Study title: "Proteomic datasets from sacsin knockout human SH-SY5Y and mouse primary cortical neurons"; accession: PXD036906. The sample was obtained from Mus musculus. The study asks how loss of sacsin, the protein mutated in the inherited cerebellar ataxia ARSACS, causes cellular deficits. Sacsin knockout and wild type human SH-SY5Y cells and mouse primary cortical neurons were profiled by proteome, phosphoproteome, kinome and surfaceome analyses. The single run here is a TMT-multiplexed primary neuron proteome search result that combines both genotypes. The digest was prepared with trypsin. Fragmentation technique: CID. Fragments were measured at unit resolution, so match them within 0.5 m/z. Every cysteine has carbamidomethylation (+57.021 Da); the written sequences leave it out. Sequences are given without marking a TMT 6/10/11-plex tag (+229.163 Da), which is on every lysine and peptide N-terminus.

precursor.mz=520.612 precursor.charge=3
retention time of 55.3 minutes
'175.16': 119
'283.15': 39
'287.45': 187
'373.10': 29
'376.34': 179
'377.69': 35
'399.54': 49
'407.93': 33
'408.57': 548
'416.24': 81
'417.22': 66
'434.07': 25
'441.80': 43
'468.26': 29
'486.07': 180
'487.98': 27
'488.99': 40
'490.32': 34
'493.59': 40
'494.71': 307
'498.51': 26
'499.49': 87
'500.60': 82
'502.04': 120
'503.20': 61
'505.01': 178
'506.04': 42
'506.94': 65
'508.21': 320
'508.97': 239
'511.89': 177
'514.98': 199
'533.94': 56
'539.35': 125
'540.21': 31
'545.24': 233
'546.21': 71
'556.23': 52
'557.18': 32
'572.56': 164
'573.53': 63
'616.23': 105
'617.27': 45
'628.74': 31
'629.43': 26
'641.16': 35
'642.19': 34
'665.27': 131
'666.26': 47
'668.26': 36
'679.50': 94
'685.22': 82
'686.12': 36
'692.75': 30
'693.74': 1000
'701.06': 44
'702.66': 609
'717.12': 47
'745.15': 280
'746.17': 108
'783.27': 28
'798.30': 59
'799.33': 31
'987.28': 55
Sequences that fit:
1. GEEAELERLER, probability 99%
Molecular formula: C62[13C]4H111N18[15N]O24
Calculated mass: 1558.8154 Da
Share of listed intensity explained: 59%
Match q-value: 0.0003
From protein: FERM domain-containing protein 4A (Frmd4a, Q8BIE6)
Residues the ladder does not order: G1-E2, L9-E10
Peak labels: 693.74 = b10++ | 702.66 = y5 | 408.57 = y6++ | 508.21 = y8++ | 494.71 = b7++ | 745.15 = b5 | 545.24 = b3 | 514.98 = precursor-H2O+++ | 287.45 = y4++ or b1 | 572.56 = b8++ | 175.16 = y1 | 746.17 = b5 iso1 | 616.23 = b4 | 499.49 = y8-H2O++ | 416.24 = b2 | 546.21 = b3 iso1 | 617.27 = b4 iso1